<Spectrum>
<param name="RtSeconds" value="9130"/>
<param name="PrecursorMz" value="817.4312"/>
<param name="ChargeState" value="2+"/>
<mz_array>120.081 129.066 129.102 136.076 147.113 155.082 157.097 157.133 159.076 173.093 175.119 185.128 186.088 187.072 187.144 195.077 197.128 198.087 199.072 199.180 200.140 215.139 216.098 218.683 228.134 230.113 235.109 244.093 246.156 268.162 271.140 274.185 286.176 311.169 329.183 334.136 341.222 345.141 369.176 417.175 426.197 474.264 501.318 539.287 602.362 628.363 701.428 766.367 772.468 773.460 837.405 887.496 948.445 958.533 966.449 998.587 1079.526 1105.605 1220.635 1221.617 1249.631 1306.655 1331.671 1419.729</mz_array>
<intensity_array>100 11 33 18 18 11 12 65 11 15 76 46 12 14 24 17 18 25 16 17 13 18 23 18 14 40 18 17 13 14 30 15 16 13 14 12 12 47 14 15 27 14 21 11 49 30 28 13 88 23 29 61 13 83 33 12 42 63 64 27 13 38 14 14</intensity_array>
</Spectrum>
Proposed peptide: ALTQDFADAVTNLVR (very strong)
Monoisotopic mass: 1632.8471 Da
Precursor error: +0.4 ppm
Cleavages seen: 12 of 14
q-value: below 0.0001
Source protein: Serine/threonine transporter SstT (sstT, B4EXQ1)
Location: 171-185
Observed mass: 1632.848 Da
Residues whose order the peaks leave open: A1-L2, N12-L13
Labelled peaks:
F immonium: 120.081
a2: 157.133
int(AD-CO): 159.076
y1: 175.119
b2: 185.128
int(AD): 187.072
int(LT-CO): 187.144
int(LT-H2O): 197.128
int(NL-CO): 200.140
int(LT): 215.139
int(NL): 228.134
int(TQ): 230.113
int(QD): 244.093
b3-H2O: 268.162
y2: 274.185
b3: 286.176
int(TQD): 345.141
y4: 501.318
y5: 602.362
y6: 701.428
y7: 772.468
y8: 887.496
y9: 958.533
y10: 1105.605
y11: 1220.635
y12-NH3: 1331.671
Probable co-eluting peptide: QSLGGLIEAYEEVAR (2+), giving b2 216.098, y2 246.156, b3 329.183, y4 474.264, y7 837.405, y8 966.449

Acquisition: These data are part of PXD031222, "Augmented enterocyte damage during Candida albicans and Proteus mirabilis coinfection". The study covers Candida albicans and Proteus mirabilis HI4320. The study asks why coinfection of enterocytes with Candida albicans and Proteus mirabilis causes more host cell damage than either microbe alone. For proteomics, P. mirabilis was grown in plain cell culture medium (KBM) or in Candida-conditioned KBM (CCM) for 5 h. Bacterial pellets (proteome) and supernatants (secretome) were analysed to compare hemolysin HpmA abundance. Sample conditions: strain: HI4320; medium: KBM cell culture medium; treatment: none (unconditioned medium); time: 5 h. Protease: trypsin. Analysis was carried out on Q Exactive HF.